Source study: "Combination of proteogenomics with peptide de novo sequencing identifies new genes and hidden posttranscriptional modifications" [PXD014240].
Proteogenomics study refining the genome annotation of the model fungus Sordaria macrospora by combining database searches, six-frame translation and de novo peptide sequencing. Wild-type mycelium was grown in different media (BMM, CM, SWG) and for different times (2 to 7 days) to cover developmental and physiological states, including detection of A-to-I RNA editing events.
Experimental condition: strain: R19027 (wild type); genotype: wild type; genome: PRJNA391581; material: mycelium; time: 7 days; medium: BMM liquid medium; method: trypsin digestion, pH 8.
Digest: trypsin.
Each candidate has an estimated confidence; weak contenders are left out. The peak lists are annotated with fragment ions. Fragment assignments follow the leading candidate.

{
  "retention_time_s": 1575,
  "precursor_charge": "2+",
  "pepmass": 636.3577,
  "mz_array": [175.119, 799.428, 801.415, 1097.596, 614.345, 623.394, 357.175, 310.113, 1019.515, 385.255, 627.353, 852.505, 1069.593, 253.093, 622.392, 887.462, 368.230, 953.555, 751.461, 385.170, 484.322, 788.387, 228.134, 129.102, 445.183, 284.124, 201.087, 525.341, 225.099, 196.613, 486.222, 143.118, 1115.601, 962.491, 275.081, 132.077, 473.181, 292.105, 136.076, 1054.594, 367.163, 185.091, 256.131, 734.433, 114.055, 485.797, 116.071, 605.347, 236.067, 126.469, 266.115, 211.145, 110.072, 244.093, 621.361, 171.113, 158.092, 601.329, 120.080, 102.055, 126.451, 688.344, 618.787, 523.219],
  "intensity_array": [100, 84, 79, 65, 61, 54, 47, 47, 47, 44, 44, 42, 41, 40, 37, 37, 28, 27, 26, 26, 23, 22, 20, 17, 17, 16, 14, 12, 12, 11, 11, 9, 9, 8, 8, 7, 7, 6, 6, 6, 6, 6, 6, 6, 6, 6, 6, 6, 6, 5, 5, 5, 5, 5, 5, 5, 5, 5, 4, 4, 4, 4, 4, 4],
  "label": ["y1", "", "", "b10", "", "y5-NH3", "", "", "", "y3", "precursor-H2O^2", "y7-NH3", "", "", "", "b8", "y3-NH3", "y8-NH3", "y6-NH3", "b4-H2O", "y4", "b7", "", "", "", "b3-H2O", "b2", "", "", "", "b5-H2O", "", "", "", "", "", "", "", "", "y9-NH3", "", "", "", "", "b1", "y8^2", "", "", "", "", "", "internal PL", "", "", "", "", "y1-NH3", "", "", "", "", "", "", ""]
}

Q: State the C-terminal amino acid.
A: The residue is arginine (R).

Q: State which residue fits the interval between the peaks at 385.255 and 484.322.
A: Delta = 99.067; match: valine (V) (residue mass 99.068).

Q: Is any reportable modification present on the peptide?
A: Yes, it is modified: acetylation on the N-terminus.

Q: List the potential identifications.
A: (+42.01)-ASTTTQRVPLR
Confidence: firm

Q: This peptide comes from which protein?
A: Alpha-1,4 glucan phosphorylase (SMACR_09126, A0A8S8ZGG3), residues 2 to 12.

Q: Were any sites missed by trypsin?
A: Yes, 1; the enzyme did not cut after R7.

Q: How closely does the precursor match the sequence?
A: The error is +1.2 ppm, given a calculated m/z of 636.3570.

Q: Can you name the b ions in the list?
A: b1, b2, b7, b8 and b10.